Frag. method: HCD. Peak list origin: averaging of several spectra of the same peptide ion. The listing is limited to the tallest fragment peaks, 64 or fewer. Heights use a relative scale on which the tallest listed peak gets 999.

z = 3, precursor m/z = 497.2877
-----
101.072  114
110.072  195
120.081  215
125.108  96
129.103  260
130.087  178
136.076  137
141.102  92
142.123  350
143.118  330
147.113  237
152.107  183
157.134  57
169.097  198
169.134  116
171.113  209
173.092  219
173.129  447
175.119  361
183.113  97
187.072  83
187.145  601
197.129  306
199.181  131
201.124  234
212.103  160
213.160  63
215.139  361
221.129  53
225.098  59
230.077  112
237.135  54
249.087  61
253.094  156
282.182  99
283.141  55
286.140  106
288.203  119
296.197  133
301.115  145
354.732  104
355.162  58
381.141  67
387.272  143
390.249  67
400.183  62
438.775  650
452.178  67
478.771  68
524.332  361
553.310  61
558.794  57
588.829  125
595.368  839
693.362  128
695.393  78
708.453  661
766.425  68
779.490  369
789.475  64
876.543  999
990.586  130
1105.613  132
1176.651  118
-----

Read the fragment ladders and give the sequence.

The neutral mass calculated from the precursor m/z 497.2877 and charge 3+ is 1488.841 Da.

The y ladder begins at 19.018 (water plus a proton) and is read from the C-terminus:
y1 175.119: +156.101 = R
y2 288.203: +113.084 = L/I
y3 387.272: +99.069 = V
y4 524.332: +137.060 = H
y5 595.368: +71.036 = A
y6 708.453: +113.085 = L/I
y7 779.490: +71.037 = A
y8 876.543: +97.053 = P
y9 990.586: +114.043 = N
y10 1105.613: +115.027 = D
y11 1176.651: +71.038 = A
Remaining mass between the last y ion and MH+: 313.20 = a stretch that the mass alone does not identify

These singly charged ions give only part of the sequence: [313.20]ADNPALAHVLR. Each L may be isoleucine.

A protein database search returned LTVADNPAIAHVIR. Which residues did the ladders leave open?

313.20 = LTV (calculated 313.200)
The whole peptide comes to 1488.841 Da, against 1488.841 measured.

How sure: 99%
Annotation: 110.07 = immonium H, 141.10 = internal PA-CO, 143.12 = internal VA-CO, 169.10 = internal PA, 171.11 = internal VA, 173.13 = internal TV-CO, 175.12 = y(1), 183.11 = internal TV-H2O, 187.07 = internal AD, 187.15 = a(2), 197.13 = b(2)-H2O, 201.12 = internal TV, 212.10 = internal NP, 213.16 = internal VI, 215.14 = b(2), 230.08 = internal DN, 237.14 = internal HV, 282.18 = internal PAI, 283.14 = internal NPA, 286.14 = internal VAD, 288.20 = y(2), 296.20 = b(3)-H2O, 301.12 = internal ADN, 354.73 = y(6)^2, 387.27 = y(3), 390.25 = y(7)^2, 400.18 = internal VADN, 438.78 = y(8)^2, 524.33 = y(4), 553.31 = y(10)^2, 588.83 = y(11)^2, 595.37 = y(5), 693.36 = b(7)-H2O, 708.45 = y(6), 779.49 = y(7), 876.54 = y(8), 990.59 = y(9), 1105.61 = y(10), 1176.65 = y(11)